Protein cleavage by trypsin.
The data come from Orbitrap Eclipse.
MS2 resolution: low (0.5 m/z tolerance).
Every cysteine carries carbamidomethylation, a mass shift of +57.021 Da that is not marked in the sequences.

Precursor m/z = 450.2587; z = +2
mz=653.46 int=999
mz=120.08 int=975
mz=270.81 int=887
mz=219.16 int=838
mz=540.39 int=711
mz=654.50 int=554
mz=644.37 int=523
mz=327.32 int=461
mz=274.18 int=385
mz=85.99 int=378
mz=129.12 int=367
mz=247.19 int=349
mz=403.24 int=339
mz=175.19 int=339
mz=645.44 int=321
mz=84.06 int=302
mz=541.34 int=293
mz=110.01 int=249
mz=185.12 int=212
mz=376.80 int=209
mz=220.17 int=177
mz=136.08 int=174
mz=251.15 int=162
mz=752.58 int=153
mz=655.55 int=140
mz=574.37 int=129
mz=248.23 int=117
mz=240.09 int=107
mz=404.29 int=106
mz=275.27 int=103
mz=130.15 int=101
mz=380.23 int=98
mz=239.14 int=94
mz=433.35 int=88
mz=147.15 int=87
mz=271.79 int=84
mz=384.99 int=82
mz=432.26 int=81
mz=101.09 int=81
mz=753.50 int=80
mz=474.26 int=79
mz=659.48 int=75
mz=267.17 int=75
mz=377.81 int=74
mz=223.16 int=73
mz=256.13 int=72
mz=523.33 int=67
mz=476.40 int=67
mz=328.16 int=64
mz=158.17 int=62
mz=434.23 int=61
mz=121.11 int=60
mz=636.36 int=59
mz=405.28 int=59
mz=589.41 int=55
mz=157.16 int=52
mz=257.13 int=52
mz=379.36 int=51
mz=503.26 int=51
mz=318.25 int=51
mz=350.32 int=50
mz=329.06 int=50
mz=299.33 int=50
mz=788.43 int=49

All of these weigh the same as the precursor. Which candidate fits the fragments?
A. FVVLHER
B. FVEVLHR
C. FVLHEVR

FVLHEVR, candidate C. Matches among the b and y ions: 6 for A, 6 for B and 10 for C.

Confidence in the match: firm, 99%
Explained peaks:
* 85.99 = imm. L/I
* 110.01 = imm. H
* 157.16 = y1-18
* 158.17 = y1-17
* 175.19 = y1
* 219.16 = a2
* 247.19 = b2
* 270.81 = y4^2+
* 274.18 = y2
* 327.32 = y5^2+
* 376.80 = y6^2+
* 403.24 = y3
* 404.29 = y3 iso1
* 523.33 = y4-17
* 540.39 = y4
* 541.34 = y4 iso1
* 636.36 = y5-17
* 653.46 = y5
* 654.50 = y5 iso1
* 752.58 = y6
* 753.50 = y6 iso1